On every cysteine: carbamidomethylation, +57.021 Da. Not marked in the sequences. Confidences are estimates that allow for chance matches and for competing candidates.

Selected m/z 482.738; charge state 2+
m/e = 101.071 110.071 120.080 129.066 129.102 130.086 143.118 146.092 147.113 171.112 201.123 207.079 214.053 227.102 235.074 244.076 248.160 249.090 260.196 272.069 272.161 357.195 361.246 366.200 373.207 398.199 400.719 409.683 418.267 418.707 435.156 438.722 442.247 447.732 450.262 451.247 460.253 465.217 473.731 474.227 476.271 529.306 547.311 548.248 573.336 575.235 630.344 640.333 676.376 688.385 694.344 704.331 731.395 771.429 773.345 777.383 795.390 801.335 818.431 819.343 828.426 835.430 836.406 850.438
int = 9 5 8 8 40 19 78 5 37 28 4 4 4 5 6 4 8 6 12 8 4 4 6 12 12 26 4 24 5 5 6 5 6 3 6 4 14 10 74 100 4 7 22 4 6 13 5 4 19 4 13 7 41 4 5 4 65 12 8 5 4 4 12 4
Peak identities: y1 (147.113), y4 (418.267), y8 (835.430), y1-H2O (129.102), y1-NH3 (130.086), y2-NH3 (201.123), b8-NH3 (801.335), precursor-H2O++ (473.731), precursor-NH3++ (474.227)
Putative IDs:
1. EGM[+15.9949]NVSLAK (0.45)
2. ELDMESLK (0.20)
Observed mass: 963.461 Da
Probable second peptide in the scan: AVTM[+15.9949]ADITK [z=2] - b2 (171.112), y2 (248.160), b3 (272.161), y3 (361.246), y4 (476.271), y5 (547.311), y6 (694.344), y7 (795.390)

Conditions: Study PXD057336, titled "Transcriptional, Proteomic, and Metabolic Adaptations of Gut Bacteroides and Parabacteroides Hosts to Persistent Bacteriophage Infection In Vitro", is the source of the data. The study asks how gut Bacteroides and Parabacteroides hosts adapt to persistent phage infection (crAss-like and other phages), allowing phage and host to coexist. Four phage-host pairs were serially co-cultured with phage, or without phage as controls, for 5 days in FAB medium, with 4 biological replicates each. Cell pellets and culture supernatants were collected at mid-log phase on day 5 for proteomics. Proteolysis: trypsin. Instrument: Orbitrap Exploris 480, HCD.